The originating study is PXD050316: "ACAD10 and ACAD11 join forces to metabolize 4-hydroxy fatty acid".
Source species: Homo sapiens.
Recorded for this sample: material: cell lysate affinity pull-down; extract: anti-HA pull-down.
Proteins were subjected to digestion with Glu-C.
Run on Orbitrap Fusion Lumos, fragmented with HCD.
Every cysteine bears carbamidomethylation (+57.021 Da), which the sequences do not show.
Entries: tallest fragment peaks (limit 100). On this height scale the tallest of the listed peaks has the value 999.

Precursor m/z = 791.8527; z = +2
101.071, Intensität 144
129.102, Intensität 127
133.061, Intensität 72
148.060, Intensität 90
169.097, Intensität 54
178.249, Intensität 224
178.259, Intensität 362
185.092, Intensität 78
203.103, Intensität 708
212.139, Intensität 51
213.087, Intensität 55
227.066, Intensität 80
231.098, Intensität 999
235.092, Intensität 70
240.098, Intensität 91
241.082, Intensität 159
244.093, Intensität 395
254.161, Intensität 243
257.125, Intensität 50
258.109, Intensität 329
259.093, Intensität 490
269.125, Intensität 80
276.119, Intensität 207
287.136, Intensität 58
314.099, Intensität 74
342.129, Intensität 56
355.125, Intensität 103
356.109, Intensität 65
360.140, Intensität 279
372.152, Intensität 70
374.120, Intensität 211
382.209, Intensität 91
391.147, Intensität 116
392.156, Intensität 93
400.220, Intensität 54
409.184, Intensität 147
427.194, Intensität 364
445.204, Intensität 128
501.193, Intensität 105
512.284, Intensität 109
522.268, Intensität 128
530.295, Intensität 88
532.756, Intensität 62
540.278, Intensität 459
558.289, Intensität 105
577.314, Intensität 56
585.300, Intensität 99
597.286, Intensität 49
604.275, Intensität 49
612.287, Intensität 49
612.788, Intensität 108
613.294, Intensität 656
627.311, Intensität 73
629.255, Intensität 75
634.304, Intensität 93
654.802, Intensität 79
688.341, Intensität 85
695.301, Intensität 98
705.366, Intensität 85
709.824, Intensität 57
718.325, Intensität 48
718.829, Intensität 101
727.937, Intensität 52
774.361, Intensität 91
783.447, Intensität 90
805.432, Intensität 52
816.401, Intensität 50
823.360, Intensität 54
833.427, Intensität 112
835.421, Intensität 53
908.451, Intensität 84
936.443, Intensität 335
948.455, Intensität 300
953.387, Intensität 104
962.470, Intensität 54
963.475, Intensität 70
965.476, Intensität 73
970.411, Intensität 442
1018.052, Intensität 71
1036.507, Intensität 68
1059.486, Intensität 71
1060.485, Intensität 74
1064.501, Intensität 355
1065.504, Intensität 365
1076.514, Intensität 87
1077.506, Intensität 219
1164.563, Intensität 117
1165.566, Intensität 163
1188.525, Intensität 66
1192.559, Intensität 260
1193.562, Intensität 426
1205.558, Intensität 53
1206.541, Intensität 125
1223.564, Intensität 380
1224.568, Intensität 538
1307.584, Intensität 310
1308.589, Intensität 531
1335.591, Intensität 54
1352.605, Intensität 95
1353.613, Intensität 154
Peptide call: TEEPRPPEQQDQE (very strong, 99%)
Formula: C64H99N19O28; Mass error: +0.1 ppm; Bond coverage: 8 of 12; Observed mass: 1581.691 Da
Peak labels: [(148.060, "y1+ +E"), (276.119, "y2+ +Q"), (391.147, "y3+ +D"), (970.411, "y8+"), (1223.564, "y10+ +PR"), (612.287, "y10++"), (1352.605, "y11+ +E"), (231.098, "b2+ +TE"), (360.140, "b3+ +E"), (613.294, "b5+ +PR"), (936.443, "b8+ +PPE"), (1064.501, "b9+ +Q"), (532.756, "b9++"), (1192.559, "b10+ +Q"), (1307.584, "b11+ +D"), (718.325, "b12++ +Q"), (258.109, "y2-H2O+"), (259.093, "y2-NH3+"), (374.120, "y3-NH3+"), (501.193, "y4-H2O+"), (629.255, "y5-H2O+"), (953.387, "y8-NH3+"), (1205.558, "y10-H2O+"), (1206.541, "y10-NH3+"), (1335.591, "y11-NH3+"), (213.087, "b2-H2O+"), (342.129, "b3-H2O+"), (203.103, "a2+"), (585.300, "a5+"), (908.451, "a8+"), (1036.507, "a9+"), (1164.563, "a10+"), (244.093, "int QD"), (254.161, "int PR"), (257.125, "int QQ"), (372.152, "int QQD"), (695.301, "int PPEQQD"), (705.366, "int PRPPEQ"), (101.071, "imm. Q"), (1065.504, "b9+ isotope"), (1165.566, "a10+ isotope"), (1224.568, "y10+ isotope"), (1353.613, "y11+ isotope")]